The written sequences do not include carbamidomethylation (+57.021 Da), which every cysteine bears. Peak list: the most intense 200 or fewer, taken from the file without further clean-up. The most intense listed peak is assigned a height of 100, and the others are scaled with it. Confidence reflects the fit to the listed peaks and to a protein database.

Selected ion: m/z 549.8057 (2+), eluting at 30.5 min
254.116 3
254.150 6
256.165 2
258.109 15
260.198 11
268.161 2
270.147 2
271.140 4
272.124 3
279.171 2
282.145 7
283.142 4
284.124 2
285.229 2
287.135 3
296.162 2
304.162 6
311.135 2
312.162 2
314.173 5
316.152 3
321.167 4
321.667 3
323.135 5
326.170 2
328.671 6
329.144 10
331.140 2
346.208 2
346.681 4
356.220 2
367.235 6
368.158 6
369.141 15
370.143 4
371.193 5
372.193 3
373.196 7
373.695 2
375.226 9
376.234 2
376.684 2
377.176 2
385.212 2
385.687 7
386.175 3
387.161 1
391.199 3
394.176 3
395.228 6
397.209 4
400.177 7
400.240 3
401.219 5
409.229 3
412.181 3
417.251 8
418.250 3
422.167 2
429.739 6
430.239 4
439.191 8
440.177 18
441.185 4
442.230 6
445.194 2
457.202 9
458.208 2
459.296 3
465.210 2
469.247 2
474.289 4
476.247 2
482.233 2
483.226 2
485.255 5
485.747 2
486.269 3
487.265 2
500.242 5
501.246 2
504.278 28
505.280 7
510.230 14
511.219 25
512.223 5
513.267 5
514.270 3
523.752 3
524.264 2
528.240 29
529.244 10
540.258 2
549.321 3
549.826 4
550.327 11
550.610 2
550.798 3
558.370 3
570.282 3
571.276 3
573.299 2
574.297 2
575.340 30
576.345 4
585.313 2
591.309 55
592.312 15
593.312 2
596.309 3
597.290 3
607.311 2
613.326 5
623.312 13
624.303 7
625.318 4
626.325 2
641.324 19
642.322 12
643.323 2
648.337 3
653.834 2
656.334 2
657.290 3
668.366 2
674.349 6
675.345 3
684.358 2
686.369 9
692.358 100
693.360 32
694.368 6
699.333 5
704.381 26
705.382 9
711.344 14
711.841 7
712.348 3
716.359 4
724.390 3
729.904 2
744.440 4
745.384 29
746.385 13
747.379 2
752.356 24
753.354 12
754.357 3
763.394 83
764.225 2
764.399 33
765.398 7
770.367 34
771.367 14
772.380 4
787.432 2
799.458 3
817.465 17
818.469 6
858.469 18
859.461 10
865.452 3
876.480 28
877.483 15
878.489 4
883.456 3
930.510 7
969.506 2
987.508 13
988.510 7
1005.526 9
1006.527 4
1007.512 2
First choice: (pyro)-QAVLETVDLK [0.90]
Modifications: cyclisation to pyroglutamate on the N-terminus | Precursor error: +0.0 ppm | Explained intensity: 12% | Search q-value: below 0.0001 | Order not shown by the fragments: Q1-V3, L9-K10
Peaks accounted for: a3 = 254.150, y2 = 260.198, y5-H2O^2 = 279.171, b3 = 282.145, a4 = 367.235, y3 = 375.226, b4 = 395.228, y7^2 = 409.229, y4 = 474.289, b5 = 524.264, y5 = 575.340, y5 M+1 = 576.345, b6-H2O = 607.311, b6 = 625.318, b6 M+1 = 626.325, y6-H2O = 686.369, y6 = 704.381, y6 M+1 = 705.382, b7 = 724.390, y7-H2O = 799.458, y7 = 817.465, y7 M+1 = 818.469
Likely co-fragmented peptide: QAADAALELATSSLER, 3+, precursor 549.28. Ions: b3 = 271.140, y2 = 304.162, b5 = 457.202, y4 = 504.278, b6 = 528.240, y5 = 591.309, b7 = 641.324, y6 = 692.358, y7 = 763.394, b8 = 770.367, y8 = 876.480, b9 = 883.456, y9 = 1005.526

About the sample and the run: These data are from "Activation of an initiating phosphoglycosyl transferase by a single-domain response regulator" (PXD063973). This one is from Myxococcus xanthus DK 1622. Sample details: strain: DK1622 background; material: cells. Peptides were generated by digestion with trypsin. Instrument: Orbitrap Exploris 480 (fragmentation by HCD).